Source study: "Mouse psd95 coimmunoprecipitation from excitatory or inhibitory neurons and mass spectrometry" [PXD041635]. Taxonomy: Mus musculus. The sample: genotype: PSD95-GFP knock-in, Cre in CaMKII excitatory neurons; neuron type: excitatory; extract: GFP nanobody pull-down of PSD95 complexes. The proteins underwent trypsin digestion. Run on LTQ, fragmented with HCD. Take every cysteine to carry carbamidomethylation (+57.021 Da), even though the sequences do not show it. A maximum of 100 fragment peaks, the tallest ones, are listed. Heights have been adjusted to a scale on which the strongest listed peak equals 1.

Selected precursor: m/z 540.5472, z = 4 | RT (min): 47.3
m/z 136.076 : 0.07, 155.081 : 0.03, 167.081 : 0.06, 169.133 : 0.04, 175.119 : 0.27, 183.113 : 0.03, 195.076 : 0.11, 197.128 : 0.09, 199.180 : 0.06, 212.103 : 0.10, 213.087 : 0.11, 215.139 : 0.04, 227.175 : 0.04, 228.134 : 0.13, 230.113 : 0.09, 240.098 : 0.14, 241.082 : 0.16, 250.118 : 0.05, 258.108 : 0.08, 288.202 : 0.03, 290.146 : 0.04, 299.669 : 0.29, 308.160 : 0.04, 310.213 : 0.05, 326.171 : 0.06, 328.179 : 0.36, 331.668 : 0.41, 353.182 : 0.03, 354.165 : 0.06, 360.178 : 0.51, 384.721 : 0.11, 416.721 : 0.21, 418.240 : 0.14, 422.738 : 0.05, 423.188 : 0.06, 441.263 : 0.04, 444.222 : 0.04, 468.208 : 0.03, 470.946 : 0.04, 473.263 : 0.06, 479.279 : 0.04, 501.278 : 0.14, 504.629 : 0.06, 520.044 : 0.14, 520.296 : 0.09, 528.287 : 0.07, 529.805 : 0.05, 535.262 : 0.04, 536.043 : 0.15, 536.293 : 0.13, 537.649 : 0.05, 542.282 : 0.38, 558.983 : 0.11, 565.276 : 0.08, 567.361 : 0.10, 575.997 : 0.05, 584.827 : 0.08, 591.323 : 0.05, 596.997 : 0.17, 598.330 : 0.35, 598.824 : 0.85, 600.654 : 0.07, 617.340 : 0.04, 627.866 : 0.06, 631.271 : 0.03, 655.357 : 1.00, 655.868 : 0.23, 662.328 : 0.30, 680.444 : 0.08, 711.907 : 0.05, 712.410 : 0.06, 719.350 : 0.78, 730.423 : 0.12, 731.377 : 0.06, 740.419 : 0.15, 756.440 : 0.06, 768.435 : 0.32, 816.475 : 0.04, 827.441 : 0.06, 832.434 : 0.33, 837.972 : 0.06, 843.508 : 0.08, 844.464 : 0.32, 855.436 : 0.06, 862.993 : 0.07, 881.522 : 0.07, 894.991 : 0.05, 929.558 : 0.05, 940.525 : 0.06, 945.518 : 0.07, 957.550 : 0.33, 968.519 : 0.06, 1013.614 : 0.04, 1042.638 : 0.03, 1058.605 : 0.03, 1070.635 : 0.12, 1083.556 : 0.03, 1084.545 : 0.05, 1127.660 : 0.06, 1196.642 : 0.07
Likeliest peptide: QEINYTRPVIILGPM[Oxidation]KDR (0.99)
Chemical formula: C95H159N27O28S | Precursor mass error: +1.3 ppm | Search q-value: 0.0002 | Source protein: Disks large homolog 2 (Dlg2, Q91XM9) | Location: 657-674 | Residues whose order the peaks leave open: Q1-E2, P8-V9
Ions assigned:
- 136.076: imm Y
- 155.081: GP internal
- 169.133: PV-28 internal
- 175.119: y(1)
- 197.128: PV internal
- 199.180: II-28 internal
- 227.175: II internal
- 228.134: IN internal
- 230.113: a(2)
- 240.098: b(2)-18
- 241.082: b(2)-17
- 258.108: b(2)
- 290.146: y(2)
- 299.669: y(5)-64^2
- 310.213: PVI internal
- 328.179: y(6)-64^2
- 331.668: y(5)^2
- 353.182: b(3)-18
- 354.165: b(3)-17
- 360.178: y(6)^2
- 384.721: y(7)-64^2
- 416.721: y(7)^2
- 418.240: y(3)
- 441.263: y(8)-64^2
- 444.222: b(7)-18^2
- 468.208: b(4)-17
- 470.946: y(12)^3
- 473.263: y(8)^2
- 501.278: y(4)-64
- 504.629: y(13)^3
- 529.805: y(9)^2
- 535.262: NYTR internal
- 536.043: parent-18^4
- 536.293: parent-17^4
- 542.282: b(9)-18^2
- 558.983: y(14)^3
- 565.276: y(4)
- 596.997: y(15)^3
- 598.330: y(5)-64
- 598.824: b(10)-18^2
- 627.866: y(11)^2
- 631.271: b(5)-17
- 662.328: y(5)
- 711.907: b(12)-18^2
- 712.410: b(12)-18^2 iso1
- 719.350: y(6)
- 740.419: b(13)-18^2
- 756.440: y(13)^2
- 768.435: y(7)-64
- 832.434: y(7)
- 837.972: y(14)^2
- 862.993: y(15)-64^2
- 881.522: y(8)-64
- 894.991: y(15)^2
- 945.518: y(8)
- 1058.605: y(9)
- 1083.556: b(9)-18
- 1084.545: b(9)-17
- 1196.642: b(10)-18